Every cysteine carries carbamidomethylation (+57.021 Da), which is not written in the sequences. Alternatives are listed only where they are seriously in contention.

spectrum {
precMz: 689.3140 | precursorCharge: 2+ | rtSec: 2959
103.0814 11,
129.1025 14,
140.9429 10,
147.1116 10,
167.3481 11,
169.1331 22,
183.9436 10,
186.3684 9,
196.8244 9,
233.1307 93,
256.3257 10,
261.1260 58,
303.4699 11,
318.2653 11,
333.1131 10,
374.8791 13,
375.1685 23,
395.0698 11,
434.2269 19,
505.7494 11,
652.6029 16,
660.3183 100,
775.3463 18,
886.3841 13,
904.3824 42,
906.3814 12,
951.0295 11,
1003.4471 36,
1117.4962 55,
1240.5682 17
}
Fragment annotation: 147.11 = y1, 434.23 = y4, 660.32 = y6, 775.35 = y7, 904.38 = y8, 1003.45 = y9, 1117.50 = y10, 261.13 = b2, 375.17 = b3, 129.10 = y1-H2O, 886.38 = y8-H2O, 233.13 = a2
Matches:
#1 M[Oxidation]LNVEDPETGEK: 99%
Modified residues: oxidation on M1; Molecular formula: C56H92N14O24S; Calculated monoisotopic mass: 1376.6130 Da; Protein match: Bifunctional cytochrome P450/NADPH--P450 reductase (BATR1942_01195, A0ABN3Z921); Residues: 240-251; Protein's organism: Bacillus atrophaeus

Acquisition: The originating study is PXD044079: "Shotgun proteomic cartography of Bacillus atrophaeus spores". Derived from Bacillus atrophaeus ATCC 9372. Conditions of this sample: strain: ATCC 9372; material: spores; extract: SDS-PAGE single band, trypsin digest. The peptides come from proteins digested with trypsin. The measurements were made on Q Exactive HF.